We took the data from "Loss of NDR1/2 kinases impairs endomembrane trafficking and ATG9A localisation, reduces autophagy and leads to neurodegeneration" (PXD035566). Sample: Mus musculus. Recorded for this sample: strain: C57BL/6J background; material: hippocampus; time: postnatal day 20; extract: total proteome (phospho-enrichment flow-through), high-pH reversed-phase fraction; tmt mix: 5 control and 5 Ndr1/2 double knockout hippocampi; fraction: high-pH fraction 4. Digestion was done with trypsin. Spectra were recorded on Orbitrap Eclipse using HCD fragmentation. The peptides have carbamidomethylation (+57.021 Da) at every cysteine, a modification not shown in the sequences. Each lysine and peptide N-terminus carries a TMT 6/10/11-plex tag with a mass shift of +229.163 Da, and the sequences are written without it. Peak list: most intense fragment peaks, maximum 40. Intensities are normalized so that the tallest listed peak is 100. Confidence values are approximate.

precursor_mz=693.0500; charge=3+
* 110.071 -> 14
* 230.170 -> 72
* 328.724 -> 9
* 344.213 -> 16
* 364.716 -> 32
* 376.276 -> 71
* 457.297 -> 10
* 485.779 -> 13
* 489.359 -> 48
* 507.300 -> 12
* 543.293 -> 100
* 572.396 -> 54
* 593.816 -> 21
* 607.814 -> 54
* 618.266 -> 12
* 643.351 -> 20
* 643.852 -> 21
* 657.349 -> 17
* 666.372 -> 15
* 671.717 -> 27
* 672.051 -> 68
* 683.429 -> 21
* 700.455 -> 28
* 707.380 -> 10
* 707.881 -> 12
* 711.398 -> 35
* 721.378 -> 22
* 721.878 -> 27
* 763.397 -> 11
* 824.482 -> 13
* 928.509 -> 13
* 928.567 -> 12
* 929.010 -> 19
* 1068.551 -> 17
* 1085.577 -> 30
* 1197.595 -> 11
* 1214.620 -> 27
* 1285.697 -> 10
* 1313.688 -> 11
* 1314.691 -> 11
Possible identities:
- NIRDLEDEVQM(ox)LK (0.99)
Modified residues: oxidation on M11; Calculated monoisotopic mass: 2076.1291 Da; Bond coverage: 10 of 12; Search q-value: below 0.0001
Ions assigned: 230.170 = intact tag, 344.213 = b1+, 364.716 = b4++, 376.276 = y1+, 457.297 = b2+, 485.779 = b6++, 489.359 = y2+, 543.293 = b7++, 572.396 = y3-CH4SO+, 607.814 = b8++, 657.349 = b9++, 671.717 = precursor-CH4SO+++, 700.455 = y4-CH4SO+, 711.398 = b4-NH3+, 721.378 = b10++, 721.878 = b10++ 13C, 824.482 = b5-NH3+, 928.567 = y6-CH4SO+, 1068.551 = b7-NH3+, 1085.577 = b7+, 1197.595 = b8-NH3+, 1214.620 = b8+, 1285.697 = a9+, 1313.688 = b9+, 1314.691 = b9+ 13C